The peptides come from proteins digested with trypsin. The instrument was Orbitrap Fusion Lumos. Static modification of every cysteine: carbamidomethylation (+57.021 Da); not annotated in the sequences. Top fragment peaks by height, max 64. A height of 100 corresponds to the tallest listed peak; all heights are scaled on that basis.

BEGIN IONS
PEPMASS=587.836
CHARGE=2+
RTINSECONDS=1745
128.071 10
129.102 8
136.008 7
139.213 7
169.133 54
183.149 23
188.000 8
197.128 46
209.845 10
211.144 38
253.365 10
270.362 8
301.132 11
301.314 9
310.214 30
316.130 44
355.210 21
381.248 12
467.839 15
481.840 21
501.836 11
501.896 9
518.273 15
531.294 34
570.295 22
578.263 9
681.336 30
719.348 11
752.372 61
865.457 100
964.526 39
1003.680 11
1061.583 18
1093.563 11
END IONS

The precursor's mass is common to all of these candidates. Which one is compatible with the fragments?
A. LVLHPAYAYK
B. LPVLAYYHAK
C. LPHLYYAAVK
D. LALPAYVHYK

LPVLAYYHAK, labeled B. The number of matched b and y ions is 2 for A, 10 for B, 4 for C and 2 for D.

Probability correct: 99%
Interpreted peaks: y1-H2O = 129.102, internal-PV-CO = 169.133, a2 = 183.149, internal-PV = 197.128, b2 = 211.144, internal-YH = 301.132, b3 = 310.214, y3 = 355.210, internal-PVLA = 381.248, y4 = 518.273, y9 2+ = 531.294, y5 = 681.336, y6 = 752.372, y7 = 865.457, y8 = 964.526, y9 = 1061.583